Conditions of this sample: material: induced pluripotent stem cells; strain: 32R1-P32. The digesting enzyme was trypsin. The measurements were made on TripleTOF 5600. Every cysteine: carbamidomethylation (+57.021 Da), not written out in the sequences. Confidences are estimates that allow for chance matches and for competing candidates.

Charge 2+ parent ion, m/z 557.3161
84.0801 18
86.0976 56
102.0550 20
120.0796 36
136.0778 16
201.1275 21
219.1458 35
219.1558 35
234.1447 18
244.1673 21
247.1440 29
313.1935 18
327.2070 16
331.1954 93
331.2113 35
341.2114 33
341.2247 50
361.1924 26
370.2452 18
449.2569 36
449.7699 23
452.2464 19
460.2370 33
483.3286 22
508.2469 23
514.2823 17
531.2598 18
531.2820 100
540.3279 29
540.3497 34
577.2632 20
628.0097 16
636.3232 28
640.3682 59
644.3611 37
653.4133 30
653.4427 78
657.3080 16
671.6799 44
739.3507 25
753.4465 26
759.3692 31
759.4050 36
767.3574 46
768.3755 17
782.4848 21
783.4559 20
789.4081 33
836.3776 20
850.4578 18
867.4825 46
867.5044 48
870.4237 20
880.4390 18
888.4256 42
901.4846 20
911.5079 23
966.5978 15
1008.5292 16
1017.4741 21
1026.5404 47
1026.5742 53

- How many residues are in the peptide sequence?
  The peptide is 10 residues long.

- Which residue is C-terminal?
  Lysine [K].

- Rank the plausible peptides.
  FVNLGIEPPK - firm

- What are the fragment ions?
  244.1673 = y2 | 341.2247 = y3 | 640.3682 = y6 | 753.4465 = y7 | 867.5044 = y8 | 247.1440 = b2 | 361.1924 = b3 | 531.2820 = b5 | 452.2464 = y4-H2O | 850.4578 = y8-NH3 | 219.1458 = a2 | 327.2070 = internal VNL | 84.0801 = imm(K-NH3) | 86.0976 = imm(L/I) | 102.0550 = imm(E) | 120.0796 = imm(F)